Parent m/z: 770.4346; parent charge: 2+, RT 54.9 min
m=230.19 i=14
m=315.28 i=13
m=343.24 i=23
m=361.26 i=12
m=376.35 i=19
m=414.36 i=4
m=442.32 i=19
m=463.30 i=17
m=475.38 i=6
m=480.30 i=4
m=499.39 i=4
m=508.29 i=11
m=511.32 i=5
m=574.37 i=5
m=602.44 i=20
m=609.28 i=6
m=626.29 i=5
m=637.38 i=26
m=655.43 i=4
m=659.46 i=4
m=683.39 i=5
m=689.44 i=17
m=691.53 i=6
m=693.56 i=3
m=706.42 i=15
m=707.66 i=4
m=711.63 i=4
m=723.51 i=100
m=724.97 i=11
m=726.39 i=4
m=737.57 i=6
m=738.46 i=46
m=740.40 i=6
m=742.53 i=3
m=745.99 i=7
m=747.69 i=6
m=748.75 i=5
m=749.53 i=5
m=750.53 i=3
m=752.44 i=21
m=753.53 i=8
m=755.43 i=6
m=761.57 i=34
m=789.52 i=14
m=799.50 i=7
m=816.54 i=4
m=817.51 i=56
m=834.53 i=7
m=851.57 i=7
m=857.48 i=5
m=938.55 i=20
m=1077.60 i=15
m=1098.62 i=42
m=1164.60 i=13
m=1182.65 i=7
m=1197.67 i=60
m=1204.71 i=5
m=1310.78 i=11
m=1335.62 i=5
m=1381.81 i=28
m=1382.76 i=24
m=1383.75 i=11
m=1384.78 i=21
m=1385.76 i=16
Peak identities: [(376.35, "y(1)"), (463.30, "y(2)"), (626.29, "y(3)"), (723.51, "y(4)"), (851.57, "y(5)"), (938.55, "y(6)"), (1098.62, "y(7)"), (1197.67, "y(8)"), (343.24, "b(1)"), (442.32, "b(2)"), (602.44, "b(3)"), (689.44, "b(4)"), (817.51, "b(5)"), (1077.60, "b(7)"), (1164.60, "b(8)"), (706.42, "y(4)-NH3"), (834.53, "y(5)-NH3"), (799.50, "b(5)-H2O"), (315.28, "a(1)"), (414.36, "a(2)"), (574.37, "a(3)"), (789.52, "a(5)"), (761.57, "prec-H2O++")]
Proposed peptide: (+229.16)-IVC(+57.02)SQPYSK(+229.16)
Assignment confidence: confident, 99%
Mods: a TMT 6/10/11-plex tag on the N-terminus, carbamidomethylation on C3 and a TMT 6/10/11-plex tag on K9 | Calculated monoisotopic mass: 1538.8532 Da | Cleavages seen: 8 of 8 | Protein: DNA repair protein XRCC1 (XRCC1, P18887) | Location: 130-138 | Measured neutral mass: 1538.855 Da | Residues the ladder does not order: none

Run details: Organism of origin: Homo sapiens. Sample details: run type: fraction series; strain: Jurkat; material: cells; health: T-cell acute lymphoblastic leukemia cell line; time: 4 hours; tmt channels: vehicle (DMSO) x3, ALV1 1 µM, ALV2 1 µM; fraction: 8. The enzyme used for digestion was trypsin. MS2 spectra: CID, acquired on Orbitrap Fusion Lumos. The fragment scans are low resolution (about ±0.5 m/z).